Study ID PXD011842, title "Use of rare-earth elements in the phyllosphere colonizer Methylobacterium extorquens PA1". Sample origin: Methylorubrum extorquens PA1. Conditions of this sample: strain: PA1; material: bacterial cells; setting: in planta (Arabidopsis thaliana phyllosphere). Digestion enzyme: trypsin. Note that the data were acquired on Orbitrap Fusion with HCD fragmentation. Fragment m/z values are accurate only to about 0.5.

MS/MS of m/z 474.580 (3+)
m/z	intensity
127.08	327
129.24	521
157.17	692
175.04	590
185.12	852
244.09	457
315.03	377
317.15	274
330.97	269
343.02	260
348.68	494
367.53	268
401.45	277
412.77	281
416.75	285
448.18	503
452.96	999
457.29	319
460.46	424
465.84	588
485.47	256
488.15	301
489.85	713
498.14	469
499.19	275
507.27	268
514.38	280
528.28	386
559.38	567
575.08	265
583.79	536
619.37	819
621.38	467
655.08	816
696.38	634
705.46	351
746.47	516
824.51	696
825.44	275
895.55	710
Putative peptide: IAAGDVAGAHAAQNR
Reliability: near certain, 99%
Next best: n/a
Calculated mass: 1420.7171 Da | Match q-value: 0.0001 | Protein: Probable lipid II flippase MurJ (murJ, A0AAX3WBI0) | Location: 293-307 | Protein's organism: Methylorubrum extorquens | Precursor neutral mass: 1420.718 Da
Interpreted peaks:
mz,ion
157.17,a2 or y1-H2O
175.04,y1
185.12,b2
412.77,y8^2
448.18,y9^2
488.15,y4
498.14,y10^2
559.38,y5
575.08,y12-H2O^2
583.79,y12^2
619.37,y13^2
655.08,y14^2
696.38,y6
824.51,y8
825.44,y8 isotope
895.55,y9